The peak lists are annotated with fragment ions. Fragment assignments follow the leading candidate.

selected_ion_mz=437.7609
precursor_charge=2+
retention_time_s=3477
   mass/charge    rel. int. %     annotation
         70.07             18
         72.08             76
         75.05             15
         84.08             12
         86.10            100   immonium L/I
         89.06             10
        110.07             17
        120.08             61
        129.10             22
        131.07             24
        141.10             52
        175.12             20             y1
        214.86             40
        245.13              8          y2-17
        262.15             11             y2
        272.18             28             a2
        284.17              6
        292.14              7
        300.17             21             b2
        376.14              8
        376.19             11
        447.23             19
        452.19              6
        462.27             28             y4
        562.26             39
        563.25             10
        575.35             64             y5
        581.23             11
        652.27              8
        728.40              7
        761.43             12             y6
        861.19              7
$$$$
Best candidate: IWISLSR 99%
Chemical formula: C41H67N11O10
Precursor mass error: +0.0 ppm
Cleavages seen: 5 of 6
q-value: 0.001
Species: Plasmodium falciparum
Observed mass: 873.507 Da

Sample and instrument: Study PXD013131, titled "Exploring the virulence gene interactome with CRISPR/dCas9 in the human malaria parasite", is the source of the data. Taxonomy: Plasmodium falciparum 3D7. Conditions of this sample: strain: 3D7. The digest was prepared with trypsin. These are HCD spectra acquired on Q Exactive HF-X.